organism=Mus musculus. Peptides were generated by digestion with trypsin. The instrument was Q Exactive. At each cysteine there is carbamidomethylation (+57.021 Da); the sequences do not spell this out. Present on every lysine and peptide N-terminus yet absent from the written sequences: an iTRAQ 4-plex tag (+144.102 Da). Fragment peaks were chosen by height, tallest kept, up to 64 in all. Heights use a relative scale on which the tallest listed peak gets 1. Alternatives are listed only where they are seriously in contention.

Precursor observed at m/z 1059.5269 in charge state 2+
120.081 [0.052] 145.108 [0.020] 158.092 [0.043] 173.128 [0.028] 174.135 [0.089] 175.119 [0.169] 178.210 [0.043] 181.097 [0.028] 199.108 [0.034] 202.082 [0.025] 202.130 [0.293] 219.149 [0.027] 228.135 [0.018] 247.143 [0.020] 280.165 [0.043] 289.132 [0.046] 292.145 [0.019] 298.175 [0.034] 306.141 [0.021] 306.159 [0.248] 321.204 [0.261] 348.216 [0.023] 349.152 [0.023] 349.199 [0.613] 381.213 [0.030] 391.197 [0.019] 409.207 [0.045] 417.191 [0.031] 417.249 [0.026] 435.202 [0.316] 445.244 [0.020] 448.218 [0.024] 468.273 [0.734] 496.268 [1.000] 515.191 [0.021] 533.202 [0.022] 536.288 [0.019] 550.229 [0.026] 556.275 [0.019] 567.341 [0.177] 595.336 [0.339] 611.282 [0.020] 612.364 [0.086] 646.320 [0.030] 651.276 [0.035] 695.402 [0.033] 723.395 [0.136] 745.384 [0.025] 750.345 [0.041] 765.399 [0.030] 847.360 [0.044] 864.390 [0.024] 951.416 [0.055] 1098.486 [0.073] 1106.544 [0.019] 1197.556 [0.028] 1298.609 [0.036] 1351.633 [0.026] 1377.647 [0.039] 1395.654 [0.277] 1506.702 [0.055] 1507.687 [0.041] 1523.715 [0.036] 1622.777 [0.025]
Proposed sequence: GFFVQPTVFSNVTDEMR, secure, 99%
PTMs: only the fixed ones | Monoisotopic mass: 2117.0374 Da | Error: +0.9 ppm | Cleavages seen: 16 of 16 | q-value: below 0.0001 | Order not shown by the fragments: none
Assigned peaks: 120.08 [immonium F]; 145.11 [cleaved tag]; 158.09 [y1-NH3+]; 174.14 [a1+]; 175.12 [y1+]; 181.10 [int PT-H2O]; 199.11 [int PT]; 202.08 [int SN]; 202.13 [b1+]; 219.15 [int FV-CO]; 228.14 [int VQ]; 247.14 [int FV]; 280.17 [int PTV-H2O]; 289.13 [y2-NH3+]; 298.18 [int PTV]; 306.16 [y2+]; 321.20 [a2+]; 349.15 [int FSN]; 349.20 [b2+]; 417.19 [y3-H2O+]; 435.20 [y3+]; 445.24 [int PTVF]; 448.22 [int VFSN]; 468.27 [a3+]; 496.27 [b3+]; 533.20 [y4-NH3+]; 550.23 [y4+]; 567.34 [a4+]; 595.34 [b4+]; 646.32 [int PTVFSN]; 651.28 [y5+]; 695.40 [a5+]; 723.40 [b5+]; 750.35 [y6+]; 847.36 [y7-NH3+]; 864.39 [y7+]; 951.42 [y8+]; 1098.49 [y9+]; 1197.56 [y10+]; 1298.61 [y11+]; 1377.65 [y12-H2O+]; 1395.65 [y12+]; 1523.72 [y13+]; 1622.78 [y14+]